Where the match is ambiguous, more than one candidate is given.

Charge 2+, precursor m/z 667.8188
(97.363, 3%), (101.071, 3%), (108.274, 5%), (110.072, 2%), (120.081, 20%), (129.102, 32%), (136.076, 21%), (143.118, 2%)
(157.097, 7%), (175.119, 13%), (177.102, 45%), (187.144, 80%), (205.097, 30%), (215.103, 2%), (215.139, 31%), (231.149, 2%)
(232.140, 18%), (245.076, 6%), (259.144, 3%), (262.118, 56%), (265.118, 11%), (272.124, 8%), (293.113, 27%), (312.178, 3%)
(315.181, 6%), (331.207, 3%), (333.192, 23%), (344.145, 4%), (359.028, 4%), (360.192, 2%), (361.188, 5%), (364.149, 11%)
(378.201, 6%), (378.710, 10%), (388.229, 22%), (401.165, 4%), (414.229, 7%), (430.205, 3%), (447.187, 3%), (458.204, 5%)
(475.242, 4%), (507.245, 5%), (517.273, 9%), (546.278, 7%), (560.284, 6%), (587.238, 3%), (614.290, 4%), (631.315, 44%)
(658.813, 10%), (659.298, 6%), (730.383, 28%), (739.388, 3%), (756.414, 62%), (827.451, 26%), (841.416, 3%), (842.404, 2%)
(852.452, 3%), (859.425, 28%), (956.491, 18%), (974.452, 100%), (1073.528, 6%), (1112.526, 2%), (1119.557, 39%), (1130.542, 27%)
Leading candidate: GFGVDEVNEGVGR
Confidence: high, 99%
Precursor error: -2.4 ppm; Share of listed intensity explained: 57%; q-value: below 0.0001; Protein: Amidohydrolase (Pden_0610, A1AZM8); Measured neutral mass: 1333.623 Da
Fragment matches:
(97.363, 3%) none, (101.071, 3%) none, (108.274, 5%) none, (110.072, 2%) none, (120.081, 20%) imm F, (129.102, 32%) internal GV-CO, (136.076, 21%) none, (143.118, 2%) none
(157.097, 7%) internal GV, (175.119, 13%) y1, (177.102, 45%) a2, (187.144, 80%) none, (205.097, 30%) b2, (215.103, 2%) internal VD, (215.139, 31%) none, (231.149, 2%) none
(232.140, 18%) y2, (245.076, 6%) internal DE, (259.144, 3%) none, (262.118, 56%) b3, (265.118, 11%) none, (272.124, 8%) internal GVD, (293.113, 27%) none, (312.178, 3%) none
(315.181, 6%) none, (331.207, 3%) y3, (333.192, 23%) a4, (344.145, 4%) internal VDE, (359.028, 4%) none, (360.192, 2%) none, (361.188, 5%) b4, (364.149, 11%) none
(378.201, 6%) none, (378.710, 10%) none, (388.229, 22%) y4, (401.165, 4%) internal GVDE, (414.229, 7%) none, (430.205, 3%) none, (447.187, 3%) none, (458.204, 5%) b5-H2O
(475.242, 4%) none, (507.245, 5%) none, (517.273, 9%) y5, (546.278, 7%) none, (560.284, 6%) none, (587.238, 3%) none, (614.290, 4%) y6-NH3, (631.315, 44%) y6
(658.813, 10%) precursor-H2O++, (659.298, 6%) none, (730.383, 28%) y7, (739.388, 3%) none, (756.414, 62%) none, (827.451, 26%) none, (841.416, 3%) y8-H2O, (842.404, 2%) y8-NH3
(852.452, 3%) none, (859.425, 28%) y8, (956.491, 18%) none, (974.452, 100%) y9, (1073.528, 6%) y10, (1112.526, 2%) y11-H2O, (1119.557, 39%) none, (1130.542, 27%) y11
Looks chimeric with: TIYEAPLAYHR, 2+, precursor 667.35. Ions: 215.139 b2 | 312.178 y2 | 378.201 b3 | 475.242 y3 | 507.245 b4 | 546.278 y4 | 756.414 y6 | 827.451 y7 | 956.491 y8 | 1119.557 y9

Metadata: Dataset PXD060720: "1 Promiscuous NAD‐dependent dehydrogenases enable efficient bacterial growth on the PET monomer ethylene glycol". The sample comes from Paracoccus denitrificans SD1. The proteins underwent trypsin digestion. Fragmentation was carried out by HCD, with Orbitrap Exploris 480 as the instrument.